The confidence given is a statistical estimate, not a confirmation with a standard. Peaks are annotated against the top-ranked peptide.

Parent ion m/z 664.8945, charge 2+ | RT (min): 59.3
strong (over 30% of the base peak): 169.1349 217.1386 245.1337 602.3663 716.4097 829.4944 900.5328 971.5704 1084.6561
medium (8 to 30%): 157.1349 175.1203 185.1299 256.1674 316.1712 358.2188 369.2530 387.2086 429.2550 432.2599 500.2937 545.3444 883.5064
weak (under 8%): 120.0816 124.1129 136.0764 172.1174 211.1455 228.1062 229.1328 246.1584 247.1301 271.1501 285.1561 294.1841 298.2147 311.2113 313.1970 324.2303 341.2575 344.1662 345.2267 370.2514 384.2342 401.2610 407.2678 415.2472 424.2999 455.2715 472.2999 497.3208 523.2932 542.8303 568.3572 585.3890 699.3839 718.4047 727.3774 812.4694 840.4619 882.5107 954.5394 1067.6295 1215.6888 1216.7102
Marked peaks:
175.1203 y1 +R
246.1584 y2 +A
345.2267 y3 +V
432.2599 y4 +S
545.3444 y5 +L
602.3663 y6 +G
716.4097 y7 +N
829.4944 y8 +L
415.2472 y8²⁺
900.5328 y9 +A
971.5704 y10 +A
1084.6561 y11 +L
542.8303 y11²⁺
1215.6888 y12 +M
245.1337 b2 +LM
358.2188 b3 +L
429.2550 b4 +A
500.2937 b5 +A
229.1328 y2-NH3
699.3839 y7-NH3
812.4694 y8-NH3
883.5064 y9-NH3
954.5394 y10-NH3
1067.6295 y11-NH3
217.1386 a2
401.2610 a4
472.2999 a5
157.1349 int LA-CO
185.1299 int LA
256.1674 int LAA
285.1561 int LNG
316.1712 int MLA
369.2530 int LAAL
387.2086 int MLAA
Candidate: LMLAALNGLSVAR (confident, 99%)
Modifications: none
Formula: C58H105N17O16S
Theoretical neutral mass: 1327.7646 Da
Backbone bonds with an ion: 12 of 12
Observed mass: 1327.774 Da

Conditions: Organism: Homo sapiens. Fragmentation was carried out by HCD.